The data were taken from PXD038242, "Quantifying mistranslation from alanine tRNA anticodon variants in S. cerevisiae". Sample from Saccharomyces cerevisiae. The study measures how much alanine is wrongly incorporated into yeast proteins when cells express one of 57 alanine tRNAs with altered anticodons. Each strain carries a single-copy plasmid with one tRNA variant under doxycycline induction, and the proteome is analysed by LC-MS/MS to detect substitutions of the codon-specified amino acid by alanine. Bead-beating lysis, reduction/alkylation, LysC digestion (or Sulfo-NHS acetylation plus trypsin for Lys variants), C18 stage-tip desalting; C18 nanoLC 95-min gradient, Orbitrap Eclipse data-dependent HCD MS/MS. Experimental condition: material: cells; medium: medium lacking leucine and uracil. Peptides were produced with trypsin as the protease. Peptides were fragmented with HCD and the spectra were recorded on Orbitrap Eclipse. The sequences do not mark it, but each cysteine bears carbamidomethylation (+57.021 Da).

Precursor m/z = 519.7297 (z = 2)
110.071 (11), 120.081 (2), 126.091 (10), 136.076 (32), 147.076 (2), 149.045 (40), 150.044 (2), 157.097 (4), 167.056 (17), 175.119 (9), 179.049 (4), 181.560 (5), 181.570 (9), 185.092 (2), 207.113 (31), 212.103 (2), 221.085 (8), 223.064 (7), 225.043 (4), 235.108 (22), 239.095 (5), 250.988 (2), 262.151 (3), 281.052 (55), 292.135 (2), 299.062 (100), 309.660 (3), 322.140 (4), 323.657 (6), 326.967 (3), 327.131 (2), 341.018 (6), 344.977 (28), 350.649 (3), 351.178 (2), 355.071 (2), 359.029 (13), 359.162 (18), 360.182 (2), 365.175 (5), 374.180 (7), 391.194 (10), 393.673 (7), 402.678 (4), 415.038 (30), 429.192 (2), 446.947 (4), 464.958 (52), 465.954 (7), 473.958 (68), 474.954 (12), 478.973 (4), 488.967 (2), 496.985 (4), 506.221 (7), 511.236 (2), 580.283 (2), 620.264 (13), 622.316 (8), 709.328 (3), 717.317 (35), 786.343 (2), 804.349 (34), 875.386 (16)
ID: YASPNDSER
Reliability: 99%
Chemical formula: C42H63N13O18
Precursor mass error: +3.3 ppm
Bond coverage: 7 of 8
From protein: Inhibitory regulator protein IRA1 (IRA1, P18963)
Organism: Saccharomyces cerevisiae
Measured neutral mass: 1037.445 Da
Residues whose order the peaks leave open: S7-E8
What each peak is:
- 136.08: imm(Y)
- 175.12: y1
- 207.11: a2
- 235.11: b2
- 322.14: b3
- 327.13: internal PND
- 350.65: y6-NH3^2
- 359.16: y6^2
- 391.19: y3
- 393.67: y7-H2O^2
- 402.68: y7^2
- 429.19: y8-H2O^2
- 506.22: y4
- 620.26: y5
- 717.32: y6
- 786.34: y7-H2O
- 804.35: y7
- 875.39: y8